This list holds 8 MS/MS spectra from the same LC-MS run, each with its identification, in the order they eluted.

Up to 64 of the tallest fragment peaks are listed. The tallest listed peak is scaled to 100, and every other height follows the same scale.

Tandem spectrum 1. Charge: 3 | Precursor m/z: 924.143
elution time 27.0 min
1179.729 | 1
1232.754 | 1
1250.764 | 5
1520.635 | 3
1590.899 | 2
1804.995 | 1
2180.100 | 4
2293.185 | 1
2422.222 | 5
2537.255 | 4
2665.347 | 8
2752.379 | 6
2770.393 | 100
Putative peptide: PQPRSKKKTKAPQDVDMEDLEDKS [0.90]
Peak labels:
1179.729  b10
1232.754  b11-H2O
1250.764  b11
1520.635  y13
1590.899  b14
1804.995  b16
2180.100  b19
2293.185  b20
2422.222  b21
2537.255  b22
2665.347  b23
2770.393  parent

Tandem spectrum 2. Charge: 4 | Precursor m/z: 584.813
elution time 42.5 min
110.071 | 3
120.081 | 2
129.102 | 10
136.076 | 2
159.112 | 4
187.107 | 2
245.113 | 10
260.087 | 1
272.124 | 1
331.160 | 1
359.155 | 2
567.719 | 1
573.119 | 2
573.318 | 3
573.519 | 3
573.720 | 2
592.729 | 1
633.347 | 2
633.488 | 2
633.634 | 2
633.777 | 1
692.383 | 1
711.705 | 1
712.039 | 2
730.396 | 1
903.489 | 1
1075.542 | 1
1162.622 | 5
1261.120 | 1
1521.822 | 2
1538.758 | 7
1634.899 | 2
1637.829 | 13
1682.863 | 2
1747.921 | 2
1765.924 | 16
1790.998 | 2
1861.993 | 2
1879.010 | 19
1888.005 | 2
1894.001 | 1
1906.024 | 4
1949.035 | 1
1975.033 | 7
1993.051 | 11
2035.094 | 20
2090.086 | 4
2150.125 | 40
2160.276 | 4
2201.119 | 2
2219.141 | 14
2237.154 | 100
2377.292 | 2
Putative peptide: VSDGVIKVFNDMKVRKSSTPE [0.99]
Peak labels:
120.081  imm F
159.112  a2
187.107  b2
245.113  y2
260.087  int(SDG)
272.124  int(DGV)
331.160  a4
359.155  b4
730.396  b20+++
903.489  y8
1162.622  y10
1538.758  y13
1637.829  y14
1747.921  y15-H2O
1765.924  y15
1861.993  y16-NH3
1879.010  y16
2035.094  y18
2150.125  y19
2219.141  y20-H2O
2237.154  y20

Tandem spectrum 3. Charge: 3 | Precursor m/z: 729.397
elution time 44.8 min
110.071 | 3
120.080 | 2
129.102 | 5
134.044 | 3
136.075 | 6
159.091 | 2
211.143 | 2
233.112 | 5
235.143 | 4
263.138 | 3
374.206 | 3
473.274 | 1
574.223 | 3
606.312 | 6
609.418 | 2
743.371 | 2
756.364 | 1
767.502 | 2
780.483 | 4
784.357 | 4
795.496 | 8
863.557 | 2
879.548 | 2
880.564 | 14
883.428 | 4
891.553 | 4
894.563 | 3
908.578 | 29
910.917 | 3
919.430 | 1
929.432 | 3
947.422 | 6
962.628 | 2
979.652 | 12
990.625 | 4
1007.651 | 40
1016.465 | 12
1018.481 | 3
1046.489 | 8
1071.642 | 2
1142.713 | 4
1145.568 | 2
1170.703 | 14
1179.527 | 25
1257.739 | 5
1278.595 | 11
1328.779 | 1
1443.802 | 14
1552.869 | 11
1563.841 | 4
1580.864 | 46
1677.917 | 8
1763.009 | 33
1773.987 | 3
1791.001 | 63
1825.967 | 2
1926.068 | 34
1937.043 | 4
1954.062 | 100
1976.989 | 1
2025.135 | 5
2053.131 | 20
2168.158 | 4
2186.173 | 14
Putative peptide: KPRKVWIVYSADHPLYVD [0.99]
Peak labels:
110.071  imm H
134.044  y1
136.075  imm Y
159.091  imm W
211.143  int(PL)
233.112  y2
235.143  int(VY-CO)
263.138  int(VY)
374.206  int(PLY)
473.274  int(PLYV)
606.312  y5
609.418  b5
743.371  y6
767.502  a6
780.483  int(PRKVWI)
795.496  b6
891.553  b7-NH3
908.578  b7
929.432  y8
979.652  a8
990.625  b8-NH3
1007.651  b8
1016.465  y9
1142.713  a9
1170.703  b9
1179.527  y10
1257.739  b10
1278.595  y11
1328.779  b11
1443.802  b12
1552.869  a13
1563.841  b13-NH3
1580.864  b13
1677.917  b14
1763.009  a15
1773.987  b15-NH3
1791.001  b15
1926.068  a16
1937.043  b16-NH3
1954.062  b16
2025.135  a17
2053.131  b17
2186.173  parent

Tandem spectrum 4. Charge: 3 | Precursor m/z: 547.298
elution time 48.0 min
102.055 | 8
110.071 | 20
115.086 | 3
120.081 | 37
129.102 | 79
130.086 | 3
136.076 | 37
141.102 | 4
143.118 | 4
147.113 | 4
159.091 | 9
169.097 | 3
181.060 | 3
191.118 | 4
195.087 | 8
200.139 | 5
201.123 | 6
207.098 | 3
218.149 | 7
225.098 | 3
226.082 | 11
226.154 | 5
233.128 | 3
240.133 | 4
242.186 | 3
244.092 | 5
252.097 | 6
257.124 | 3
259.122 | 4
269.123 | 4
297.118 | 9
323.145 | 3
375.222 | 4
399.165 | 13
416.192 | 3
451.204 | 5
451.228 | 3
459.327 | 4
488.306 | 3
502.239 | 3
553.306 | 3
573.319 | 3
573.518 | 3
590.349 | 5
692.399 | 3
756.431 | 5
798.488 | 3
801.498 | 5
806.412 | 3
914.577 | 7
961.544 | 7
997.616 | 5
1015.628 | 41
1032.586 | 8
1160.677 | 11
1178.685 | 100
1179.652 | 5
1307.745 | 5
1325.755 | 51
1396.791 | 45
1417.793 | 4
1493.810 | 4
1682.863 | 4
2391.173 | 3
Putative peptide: ENAFYTLARDIKAK [0.99]
Peak labels:
102.055  a1
120.081  imm F
129.102  y1-H2O
130.086  y1-NH3
136.076  imm Y
147.113  y1
200.139  y2-H2O
201.123  y2-NH3
218.149  y2
226.082  b2-H2O
242.186  int(IK)
244.092  b2
297.118  b3-H2O
459.327  y4
801.498  y7
914.577  y8
997.616  y9-H2O
1015.628  y9
1160.677  y10-H2O
1178.685  y10
1307.745  y11-H2O
1325.755  y11
1396.791  y12
1493.810  y13-NH3

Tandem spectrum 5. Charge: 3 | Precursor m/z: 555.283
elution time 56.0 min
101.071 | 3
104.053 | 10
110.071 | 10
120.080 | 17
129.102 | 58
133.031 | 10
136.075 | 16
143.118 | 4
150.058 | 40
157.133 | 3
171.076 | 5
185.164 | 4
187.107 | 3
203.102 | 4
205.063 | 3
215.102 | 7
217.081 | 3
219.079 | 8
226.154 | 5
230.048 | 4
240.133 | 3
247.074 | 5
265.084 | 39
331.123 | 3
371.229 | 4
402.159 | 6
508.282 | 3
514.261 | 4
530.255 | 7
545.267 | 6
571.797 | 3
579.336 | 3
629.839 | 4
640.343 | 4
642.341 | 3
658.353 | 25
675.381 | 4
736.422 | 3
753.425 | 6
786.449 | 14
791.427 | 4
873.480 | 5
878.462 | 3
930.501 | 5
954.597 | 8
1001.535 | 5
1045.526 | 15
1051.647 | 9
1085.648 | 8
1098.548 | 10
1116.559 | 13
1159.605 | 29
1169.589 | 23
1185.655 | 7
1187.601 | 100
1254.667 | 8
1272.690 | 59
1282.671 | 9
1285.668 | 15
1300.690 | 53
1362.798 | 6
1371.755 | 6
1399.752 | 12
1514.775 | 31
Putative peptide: DGPKFLKSGDAAIVDM [0.99]
Peak labels:
104.053  imm M
120.080  imm F
150.058  y1
187.107  int(VD-CO)
215.102  int(VD)
226.154  int(PK)
247.074  y2-H2O
265.084  y2
331.123  int(SGDA)
514.261  b10-H2O++
545.267  b5
640.343  b6-H2O
658.353  b6
786.449  b7
873.480  b8
930.501  b9
1045.526  b10
1098.548  b11-H2O
1116.559  b11
1159.605  a12
1169.589  b12-H2O
1187.601  b12
1272.690  a13
1282.671  b13-H2O
1300.690  b13
1371.755  a14
1399.752  b14
1514.775  b15

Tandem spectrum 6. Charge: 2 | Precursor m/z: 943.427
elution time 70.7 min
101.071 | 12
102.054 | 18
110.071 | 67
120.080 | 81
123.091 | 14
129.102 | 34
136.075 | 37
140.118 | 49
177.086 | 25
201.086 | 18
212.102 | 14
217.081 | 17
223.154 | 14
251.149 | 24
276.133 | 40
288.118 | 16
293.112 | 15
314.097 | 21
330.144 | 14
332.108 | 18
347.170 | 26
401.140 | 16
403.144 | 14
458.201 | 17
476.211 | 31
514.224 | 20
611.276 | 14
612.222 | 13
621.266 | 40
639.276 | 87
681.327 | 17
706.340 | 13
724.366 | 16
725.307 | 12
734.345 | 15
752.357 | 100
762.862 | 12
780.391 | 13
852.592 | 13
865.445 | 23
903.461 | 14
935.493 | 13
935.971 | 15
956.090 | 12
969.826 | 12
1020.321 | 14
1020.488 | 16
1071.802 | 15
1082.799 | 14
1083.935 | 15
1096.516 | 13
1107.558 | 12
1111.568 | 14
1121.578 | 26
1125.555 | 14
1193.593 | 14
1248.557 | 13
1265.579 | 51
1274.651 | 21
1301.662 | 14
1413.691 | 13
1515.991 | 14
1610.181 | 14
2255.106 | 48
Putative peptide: EAFQYIIDNNGIDSEAS [0.90]
Peak labels:
101.071  imm Q
102.054  a1
120.080  imm F
136.075  imm Y
177.086  y2
201.086  b2
288.118  y3-H2O
314.097  int(DSE-H2O)
330.144  b3-H2O
332.108  int(DSE)
347.170  int(AFQ)
401.140  int(DNNG)
403.144  int(DSEA)
458.201  b4-H2O
476.211  b4
611.276  a5
621.266  y6
639.276  b5
724.366  a6
734.345  b6-H2O
752.357  b6
865.445  b7
1248.557  b11-NH3
1265.579  b11

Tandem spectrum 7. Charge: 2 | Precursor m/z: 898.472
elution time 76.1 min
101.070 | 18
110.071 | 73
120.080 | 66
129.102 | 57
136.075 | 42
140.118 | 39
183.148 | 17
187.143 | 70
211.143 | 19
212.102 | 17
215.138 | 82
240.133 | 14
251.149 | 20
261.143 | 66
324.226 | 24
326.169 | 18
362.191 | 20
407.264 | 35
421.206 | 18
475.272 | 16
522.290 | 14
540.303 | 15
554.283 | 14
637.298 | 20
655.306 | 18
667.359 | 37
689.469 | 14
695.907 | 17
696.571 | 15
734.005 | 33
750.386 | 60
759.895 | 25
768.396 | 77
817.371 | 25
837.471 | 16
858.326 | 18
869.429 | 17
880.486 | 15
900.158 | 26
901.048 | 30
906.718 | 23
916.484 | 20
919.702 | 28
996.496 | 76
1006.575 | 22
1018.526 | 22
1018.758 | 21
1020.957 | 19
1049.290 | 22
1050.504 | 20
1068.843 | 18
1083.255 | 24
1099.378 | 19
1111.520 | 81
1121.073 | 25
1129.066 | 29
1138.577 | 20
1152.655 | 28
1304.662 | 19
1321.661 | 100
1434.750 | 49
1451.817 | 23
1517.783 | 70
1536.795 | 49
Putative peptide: EKYYAIEVDPLLTIE [0.99]
Peak labels:
136.075  imm Y
240.133  b2-H2O
261.143  y2
324.226  int(PLL)
326.169  int(DPL)
362.191  y3
421.206  b3
475.272  y4
637.298  b5-H2O
655.306  b5
750.386  b6-H2O
759.895  b13-NH3++
768.396  b6
996.496  b8
1111.520  b9
1321.661  b11
1434.750  b12
1517.783  b13-H2O

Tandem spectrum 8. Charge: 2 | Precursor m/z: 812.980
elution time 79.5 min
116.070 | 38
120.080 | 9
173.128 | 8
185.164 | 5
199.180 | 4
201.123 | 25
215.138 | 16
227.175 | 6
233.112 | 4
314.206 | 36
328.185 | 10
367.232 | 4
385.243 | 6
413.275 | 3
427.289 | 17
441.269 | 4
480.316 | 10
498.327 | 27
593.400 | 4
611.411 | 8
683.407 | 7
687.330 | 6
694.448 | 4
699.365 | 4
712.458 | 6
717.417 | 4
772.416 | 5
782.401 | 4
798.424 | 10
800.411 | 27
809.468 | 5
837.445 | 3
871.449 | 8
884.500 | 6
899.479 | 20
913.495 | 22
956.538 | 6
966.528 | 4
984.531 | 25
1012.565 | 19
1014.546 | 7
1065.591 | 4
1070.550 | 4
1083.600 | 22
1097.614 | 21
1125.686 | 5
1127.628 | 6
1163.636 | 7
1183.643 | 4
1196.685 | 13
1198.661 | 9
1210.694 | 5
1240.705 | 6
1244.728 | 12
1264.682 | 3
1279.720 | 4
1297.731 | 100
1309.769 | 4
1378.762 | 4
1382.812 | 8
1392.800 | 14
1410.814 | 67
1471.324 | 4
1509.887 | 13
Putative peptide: SIIIALTDGKLDGLVP [0.99]
Peak labels:
116.070  y1
173.128  a2
199.180  int(II-CO)
201.123  b2
215.138  y2
227.175  int(II)
314.206  b3
367.232  y4-H2O
385.243  y4
427.289  b4
480.316  b5-H2O
498.327  b5
593.400  b6-H2O
611.411  b6
694.448  b7-H2O
712.458  b7
809.468  b8-H2O
884.500  b9
913.495  y9
1014.546  y10
1125.686  b11
1127.628  y11
1198.661  y12
1240.705  b12
1279.720  b13-H2O
1297.731  b13
1382.812  a14
1392.800  b14-H2O
1410.814  b14
1509.887  b15

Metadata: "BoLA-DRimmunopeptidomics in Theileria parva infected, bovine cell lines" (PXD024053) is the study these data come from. Sample source (organism): Bos taurus. Cell lysis, BoLA-I depletion then BoLA-DR immunoaffinity capture (ILA-21), acid elution, RP-HPLC fractionation with odd/even pooling; nanoLC-MS/MS on PepMap C18, HCD top20 on Orbitrap Fusion Lumos or Q Exactive HF-X. No protease was used to prepare these peptides.